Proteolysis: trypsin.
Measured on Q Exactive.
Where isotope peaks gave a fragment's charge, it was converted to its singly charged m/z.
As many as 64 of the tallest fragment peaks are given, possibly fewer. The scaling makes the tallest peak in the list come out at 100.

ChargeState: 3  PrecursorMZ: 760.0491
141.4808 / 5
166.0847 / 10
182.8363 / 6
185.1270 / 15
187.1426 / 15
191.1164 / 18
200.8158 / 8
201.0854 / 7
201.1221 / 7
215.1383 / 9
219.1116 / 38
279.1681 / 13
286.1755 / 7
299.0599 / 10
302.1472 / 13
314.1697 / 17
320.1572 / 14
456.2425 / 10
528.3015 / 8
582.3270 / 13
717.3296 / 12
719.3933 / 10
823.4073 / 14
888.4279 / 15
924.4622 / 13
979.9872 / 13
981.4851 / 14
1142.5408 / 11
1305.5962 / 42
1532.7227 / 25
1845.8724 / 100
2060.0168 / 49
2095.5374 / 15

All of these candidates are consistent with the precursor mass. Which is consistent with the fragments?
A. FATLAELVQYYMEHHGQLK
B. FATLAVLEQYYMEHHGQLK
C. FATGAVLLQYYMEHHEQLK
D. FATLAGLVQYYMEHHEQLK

A - FATLAELVQYYMEHHGQLK. Count the b and y ions that match: 12 for A, 10 for B, 4 for C and 5 for D.

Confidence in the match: 0.99
Explained peaks:
- y5, 582.3270
- y6, 719.3933
- y9, 1142.5408
- y10, 1305.5962
- y11^2, 717.3296
- y12, 1532.7227
- y13^2, 823.4073
- y15, 1845.8724
- y16^2, 979.9872
- y17, 2060.0168
- b2, 219.1116
- b3, 320.1572
- b3-H2O, 302.1472
- a2, 191.1164
- internal-LA, 185.1270
- internal-TL-CO, 187.1426
- internal-AE, 201.0854
- internal-TL, 215.1383
- internal-ATL, 286.1755
- internal-LAE, 314.1697